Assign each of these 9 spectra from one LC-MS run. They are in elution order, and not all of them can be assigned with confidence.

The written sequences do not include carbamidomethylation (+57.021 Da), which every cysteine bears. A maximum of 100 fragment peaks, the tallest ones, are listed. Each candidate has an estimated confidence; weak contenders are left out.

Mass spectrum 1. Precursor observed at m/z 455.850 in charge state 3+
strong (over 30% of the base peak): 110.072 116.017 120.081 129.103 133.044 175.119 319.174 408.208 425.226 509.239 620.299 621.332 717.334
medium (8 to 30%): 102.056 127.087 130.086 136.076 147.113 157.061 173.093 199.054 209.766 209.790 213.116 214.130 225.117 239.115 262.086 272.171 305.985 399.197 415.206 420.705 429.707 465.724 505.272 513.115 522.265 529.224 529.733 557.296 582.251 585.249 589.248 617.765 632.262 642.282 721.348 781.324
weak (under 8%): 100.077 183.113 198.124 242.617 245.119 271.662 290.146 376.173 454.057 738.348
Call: CECGHTDSVGSR via the M+1 peak 99%
Modifications: only the fixed ones
Bond coverage: 6 of 11
From protein: Isoleucine--tRNA ligase (ileS, Q182V2)
Taxon: Clostridioides difficile
Annotated peaks: immonium E (102.056), immonium H (110.072), a(1) (133.044), y(1) (175.119), a(2) (262.086), y(3) (319.174), y(8)-H2O²⁺ (420.705), y(8)²⁺ (429.707), y(5) (505.272), y(10)-H2O²⁺ (529.224), y(6) (620.299), y(7) (721.348)

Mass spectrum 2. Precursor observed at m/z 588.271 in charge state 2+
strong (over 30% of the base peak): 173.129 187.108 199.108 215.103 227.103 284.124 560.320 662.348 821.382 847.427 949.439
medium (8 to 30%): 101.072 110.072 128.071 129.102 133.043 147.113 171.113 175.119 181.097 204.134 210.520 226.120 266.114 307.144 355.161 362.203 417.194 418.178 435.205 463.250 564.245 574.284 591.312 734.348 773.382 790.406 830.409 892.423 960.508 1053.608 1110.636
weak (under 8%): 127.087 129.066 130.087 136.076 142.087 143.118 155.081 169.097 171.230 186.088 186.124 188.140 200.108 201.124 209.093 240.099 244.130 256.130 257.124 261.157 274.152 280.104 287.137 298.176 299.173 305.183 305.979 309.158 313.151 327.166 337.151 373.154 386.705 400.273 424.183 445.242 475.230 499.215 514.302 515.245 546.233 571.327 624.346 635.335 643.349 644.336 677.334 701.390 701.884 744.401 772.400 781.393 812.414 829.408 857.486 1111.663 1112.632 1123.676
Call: [Delta:H(2)C(2)]-EAGASGIEQCK 80%
Annotated peaks: immonium Q (101.072), a(1) (128.071), y(1)-H2O (129.102), y(1)-NH3 (130.087), immonium C(cam) (133.043), y(1) (147.113), a(2) (199.108), b(2)-H2O (209.093), b(2) (227.103), a(3) (256.130), b(3)-H2O (266.114), b(3) (284.124), int(AGAS) (287.137), y(2) (307.144), a(4) (327.166), b(4)-H2O (337.151), b(4) (355.161), y(3)-H2O (417.194), y(3)-NH3 (418.178), b(5)-H2O (424.183), y(3) (435.205), y(9)²⁺ (475.230), b(6) (499.215), y(4)-H2O (546.233), y(4) (564.245), y(5) (677.334), y(6) (734.348), y(7) (821.382), y(8) (892.423), y(9) (949.439)

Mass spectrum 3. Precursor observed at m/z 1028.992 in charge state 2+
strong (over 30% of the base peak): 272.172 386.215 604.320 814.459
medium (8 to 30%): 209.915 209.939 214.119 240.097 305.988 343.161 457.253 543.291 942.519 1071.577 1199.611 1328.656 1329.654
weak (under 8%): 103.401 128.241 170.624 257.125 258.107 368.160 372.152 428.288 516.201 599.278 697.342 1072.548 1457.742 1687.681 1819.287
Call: VNEQQEEQEQPLFANPR via the M+1 peak 99%
Modifications: none
Bond coverage: 11 of 16
From protein: DNA ligase (ligA, Q180F3)
Taxon: Clostridioides difficile
Annotated peaks: b(2) (214.119), int(EQ-H2O) (240.097), int(QQ) (257.125), int(EQ) (258.107), y(2) (272.172), b(3) (343.161), int(NEQ) (372.152), y(3) (386.215), y(4) (457.253), int(PLFAN) (543.291), b(5) (599.278), y(5) (604.320), y(7) (814.459), y(8) (942.519), y(10) (1199.611), y(11) (1328.656), y(11)+i (1329.654)

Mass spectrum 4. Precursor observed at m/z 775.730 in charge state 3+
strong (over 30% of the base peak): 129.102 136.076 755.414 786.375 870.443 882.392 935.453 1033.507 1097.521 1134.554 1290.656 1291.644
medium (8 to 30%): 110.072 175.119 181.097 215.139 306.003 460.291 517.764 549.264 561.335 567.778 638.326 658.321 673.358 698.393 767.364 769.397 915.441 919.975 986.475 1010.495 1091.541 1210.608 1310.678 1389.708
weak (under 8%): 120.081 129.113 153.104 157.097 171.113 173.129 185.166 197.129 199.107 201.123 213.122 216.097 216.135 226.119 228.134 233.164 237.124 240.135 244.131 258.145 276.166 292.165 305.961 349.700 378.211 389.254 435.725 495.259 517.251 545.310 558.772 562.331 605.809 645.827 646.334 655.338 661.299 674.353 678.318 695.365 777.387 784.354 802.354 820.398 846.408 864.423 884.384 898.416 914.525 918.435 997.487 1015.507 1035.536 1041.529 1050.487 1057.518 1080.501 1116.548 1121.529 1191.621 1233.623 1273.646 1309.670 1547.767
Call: ELDKDSNIVVISKDENVYSR via the M+2 peak 98%
Modifications: none
Bond coverage: 10 of 19
From protein: Oxidoreductase, NAD/FAD binding subunit (CD630_01760, Q18CR6)
Taxon: Clostridioides difficile
Annotated peaks: immonium R (129.113), immonium Y (136.076), y(1) (175.119), a(2) (215.139), y(9)²⁺ (549.264), y(10)²⁺ (605.809), y(5) (638.326), y(11)-H2O²⁺ (646.334), y(11)²⁺ (655.338), y(6) (767.364), precursor-NH3³⁺ (769.397), b(7)-H2O (784.354), b(7) (802.354), y(7) (882.392), b(8)-NH3 (898.416), b(8) (915.441), b(9)-NH3 (997.487), y(8) (1010.495), y(9)-NH3 (1080.501), y(9) (1097.521), y(10) (1210.608), y(11)-H2O (1291.644), y(11) (1309.670), y(11)+i (1310.678)

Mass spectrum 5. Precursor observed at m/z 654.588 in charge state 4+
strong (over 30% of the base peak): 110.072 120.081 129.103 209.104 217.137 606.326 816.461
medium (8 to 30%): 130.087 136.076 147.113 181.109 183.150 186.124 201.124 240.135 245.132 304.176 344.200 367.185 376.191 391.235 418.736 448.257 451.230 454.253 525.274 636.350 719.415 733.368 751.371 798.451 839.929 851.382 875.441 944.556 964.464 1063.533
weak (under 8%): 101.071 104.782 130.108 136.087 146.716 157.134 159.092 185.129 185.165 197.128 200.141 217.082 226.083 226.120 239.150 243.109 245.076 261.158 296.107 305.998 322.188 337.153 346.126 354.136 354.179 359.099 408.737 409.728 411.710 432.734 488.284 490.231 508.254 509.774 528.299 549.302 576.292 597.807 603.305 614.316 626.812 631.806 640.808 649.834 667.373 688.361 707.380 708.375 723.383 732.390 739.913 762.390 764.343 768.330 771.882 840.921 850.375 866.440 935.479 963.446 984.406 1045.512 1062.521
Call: HALEGKDIATDEFNQKPIGTGPFK via the M+2 peak 99%
Modifications: none
Bond coverage: 18 of 23
From protein: ABC-type transport system, oligopeptide-family extracellular solute-binding protein (oppA, Q18A51)
Taxon: Clostridioides difficile
Annotated peaks: immonium Q (101.071), immonium H (110.072), immonium F (120.081), y(1)-H2O (129.103), y(1)-NH3 (130.087), y(1)-H2O+i (130.108), y(1) (147.113), int(AL-CO) (157.134), a(2) (181.109), int(AL) (185.129), int(GK) (186.124), b(2) (209.104), int(TD) (217.082), b(4)²⁺ (226.120), int(NQ) (243.109), int(DE) (245.076), b(3)-H2O (304.176), b(3) (322.188), int(TDE) (346.126), b(7)-H2O²⁺ (367.185), b(7)²⁺ (376.191), y(3) (391.235), y(8)²⁺ (408.737), b(8)²⁺ (432.734), y(4) (448.257), b(4) (451.230), b(5) (508.254), b(10)-H2O²⁺ (509.774), y(10)-NH3²⁺ (528.299), y(5) (549.302), b(11)²⁺ (576.292), y(6) (606.326), b(12)-H2O²⁺ (631.806), b(6) (636.350), b(12)²⁺ (640.808), precursor-NH3⁴⁺ (649.834), y(12)²⁺ (667.373), y(7) (719.415), y(13)-NH3²⁺ (723.383), b(7)-H2O (733.368), b(7) (751.371), y(8)-H2O (798.451), y(8) (816.461), y(15)²⁺ (839.929), y(16)-H2O²⁺ (866.440), y(16)²⁺ (875.441), b(9) (935.479), y(9) (944.556)

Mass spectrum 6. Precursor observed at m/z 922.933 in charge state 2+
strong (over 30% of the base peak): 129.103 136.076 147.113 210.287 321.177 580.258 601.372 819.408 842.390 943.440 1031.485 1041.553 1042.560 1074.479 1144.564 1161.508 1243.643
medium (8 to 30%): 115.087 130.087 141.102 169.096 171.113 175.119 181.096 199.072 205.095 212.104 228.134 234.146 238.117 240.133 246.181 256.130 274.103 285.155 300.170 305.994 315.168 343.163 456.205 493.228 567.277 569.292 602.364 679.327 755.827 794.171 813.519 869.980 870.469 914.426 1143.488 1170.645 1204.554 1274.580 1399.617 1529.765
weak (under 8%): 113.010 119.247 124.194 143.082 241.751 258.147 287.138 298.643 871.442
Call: VSEGPTLSMTYVSGN[Deamidated]SSK 95%
Modifications: deamidation on N15
Bond coverage: 10 of 17
From protein: Transcriptional regulator, Purine operon repressor (purR, Q181B6)
Taxon: Clostridioides difficile
Annotated peaks: y(1)-H2O (129.103), y(1)-NH3 (130.087), immonium Y (136.076), y(1) (147.113), b(2)-H2O (169.096), y(2) (234.146), int(GPT-H2O) (238.117), int(GPT) (256.130), int(SEG) (274.103), y(3) (321.177), y(5) (493.228), y(6) (580.258), y(7) (679.327), y(8) (842.390), precursor-NH3²⁺ (914.426), y(9) (943.440), y(10) (1074.479), y(11) (1161.508)

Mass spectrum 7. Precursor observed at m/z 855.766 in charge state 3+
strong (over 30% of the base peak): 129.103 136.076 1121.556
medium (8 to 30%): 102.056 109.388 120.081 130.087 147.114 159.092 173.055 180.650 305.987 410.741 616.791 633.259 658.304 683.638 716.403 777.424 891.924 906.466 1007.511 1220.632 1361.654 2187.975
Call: [Carbamyl]-ELDKEAPYKDIVNTEFANNAIK 40%
Annotated peaks: immonium E (102.056), immonium F (120.081), y(1)-H2O (129.103), y(1)-NH3 (130.087), immonium Y (136.076), y(1) (147.114), b(1) (173.055), b(10)²⁺ (616.791), b(5) (658.304), y(7) (777.424), y(8) (906.466), y(9) (1007.511), y(10) (1121.556), y(11) (1220.632)

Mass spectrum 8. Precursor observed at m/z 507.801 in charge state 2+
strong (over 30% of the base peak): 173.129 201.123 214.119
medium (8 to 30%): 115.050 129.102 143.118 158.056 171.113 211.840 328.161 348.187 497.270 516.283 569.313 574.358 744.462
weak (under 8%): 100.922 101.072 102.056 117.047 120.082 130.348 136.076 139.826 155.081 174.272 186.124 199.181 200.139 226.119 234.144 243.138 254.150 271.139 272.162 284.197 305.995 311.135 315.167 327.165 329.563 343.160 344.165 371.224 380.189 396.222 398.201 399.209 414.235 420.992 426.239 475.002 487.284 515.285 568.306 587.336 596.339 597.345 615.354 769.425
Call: [Carbamyl]-NIGILLNSK 90%
Modifications: carbamylation on the N-terminus
Bond coverage: 6 of 8
From protein: Dipicolinate synthase subunit B (spoVFB, Q184F7)
Taxon: Clostridioides difficile
Annotated peaks: y(1)-H2O (129.102), b(1) (158.056), y(2) (234.144), b(2) (271.139), b(3)-NH3 (311.135), b(3) (328.161), y(3) (348.187), y(5) (574.358), y(7) (744.462)

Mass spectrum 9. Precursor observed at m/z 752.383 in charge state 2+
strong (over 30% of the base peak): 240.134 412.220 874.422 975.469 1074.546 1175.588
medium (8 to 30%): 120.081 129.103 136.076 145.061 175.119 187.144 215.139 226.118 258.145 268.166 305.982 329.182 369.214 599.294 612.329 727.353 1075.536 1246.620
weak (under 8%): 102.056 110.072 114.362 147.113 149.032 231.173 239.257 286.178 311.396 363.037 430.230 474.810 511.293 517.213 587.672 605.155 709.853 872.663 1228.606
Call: [Carbamyl]-TLATVTFQNYFR 90%
Modifications: carbamylation on the N-terminus
Bond coverage: 9 of 11
From protein: Protein translocase subunit SecA 1 (secA1, Q18CN0)
Taxon: Clostridioides difficile
Annotated peaks: immonium F (120.081), immonium Y (136.076), b(1) (145.061), y(1) (175.119), b(2)-H2O (240.134), b(2) (258.145), int(LAT-H2O) (268.166), int(LAT) (286.178), b(3) (329.182), b(4)-H2O (412.220), b(4) (430.230), b(5)-H2O (511.293), y(4) (599.294), y(5) (727.353), y(6) (874.422), y(7) (975.469), y(8) (1074.546), y(9) (1175.588), y(10)-H2O (1228.606), y(10) (1246.620)

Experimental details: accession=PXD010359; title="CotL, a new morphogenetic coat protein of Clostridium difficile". Sample: Clostridioides difficile 630. Sample details: strain: 630; material: spores; extract: total spore proteins, urea 8 M. The proteins underwent trypsin digestion. MS2 spectra: HCD, acquired on Q Exactive HF.